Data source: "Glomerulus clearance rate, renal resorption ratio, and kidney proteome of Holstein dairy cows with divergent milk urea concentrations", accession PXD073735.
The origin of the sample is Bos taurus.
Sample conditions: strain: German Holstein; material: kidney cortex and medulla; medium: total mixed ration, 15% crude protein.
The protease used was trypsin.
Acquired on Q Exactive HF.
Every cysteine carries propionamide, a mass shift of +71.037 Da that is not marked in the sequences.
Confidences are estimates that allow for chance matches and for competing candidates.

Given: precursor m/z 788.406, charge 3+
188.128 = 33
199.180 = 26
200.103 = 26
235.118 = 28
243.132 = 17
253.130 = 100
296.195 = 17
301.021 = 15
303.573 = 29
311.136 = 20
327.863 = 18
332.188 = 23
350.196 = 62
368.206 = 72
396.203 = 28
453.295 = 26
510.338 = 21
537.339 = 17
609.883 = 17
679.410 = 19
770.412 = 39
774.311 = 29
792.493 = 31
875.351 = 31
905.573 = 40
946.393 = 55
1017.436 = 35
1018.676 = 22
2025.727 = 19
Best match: LLGPGVALALLEAQAATGTM(ox)TDPH
Reliability: highly likely
Formula: C103H171N27O34S
Share of listed intensity explained: 50%
Cleavages seen: 9 of 23
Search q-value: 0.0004
Taxon: Bos taurus
Precursor neutral mass: 2362.196 Da
Termini: one end was not made by the enzyme
Order taken from the database: L1-V6, A7-A9, E12-Q14, G18-D22, P23-H24
Assigned peaks:
mz,ion
199.180,a2
200.103,internal AQ
235.118,y2-18
243.132,internal LE
253.130,y2
537.339,b6
774.311,y7
792.493,b9
875.351,y8
905.573,b10
946.393,y9
1017.436,y10
1018.676,b11